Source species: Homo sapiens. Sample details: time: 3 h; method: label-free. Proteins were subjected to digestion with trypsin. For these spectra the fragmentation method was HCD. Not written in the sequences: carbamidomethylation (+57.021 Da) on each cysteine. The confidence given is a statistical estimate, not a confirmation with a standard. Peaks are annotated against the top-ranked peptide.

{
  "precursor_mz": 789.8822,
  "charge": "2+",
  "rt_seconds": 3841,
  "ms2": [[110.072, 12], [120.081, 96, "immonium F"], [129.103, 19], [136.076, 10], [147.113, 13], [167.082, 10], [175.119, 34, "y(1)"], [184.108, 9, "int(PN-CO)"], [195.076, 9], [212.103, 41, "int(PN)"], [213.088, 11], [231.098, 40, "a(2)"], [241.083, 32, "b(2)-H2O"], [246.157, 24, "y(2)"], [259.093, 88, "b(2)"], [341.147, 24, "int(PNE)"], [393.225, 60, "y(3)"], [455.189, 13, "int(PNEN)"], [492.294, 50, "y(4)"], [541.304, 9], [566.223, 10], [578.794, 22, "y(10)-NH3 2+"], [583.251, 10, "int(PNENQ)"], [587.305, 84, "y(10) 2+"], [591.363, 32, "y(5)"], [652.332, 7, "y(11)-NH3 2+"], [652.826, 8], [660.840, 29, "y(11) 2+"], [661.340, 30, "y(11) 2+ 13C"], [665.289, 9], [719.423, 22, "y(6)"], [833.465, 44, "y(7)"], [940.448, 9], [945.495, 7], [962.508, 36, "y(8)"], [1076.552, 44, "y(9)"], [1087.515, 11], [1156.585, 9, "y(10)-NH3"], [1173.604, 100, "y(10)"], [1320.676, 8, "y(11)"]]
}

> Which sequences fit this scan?
  EEFPNENQVVFAR 0.99

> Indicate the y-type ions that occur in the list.
y1, y2, y3, y4, y5, y6, y7, y8, y9, y10 and y11.

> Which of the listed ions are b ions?
b2.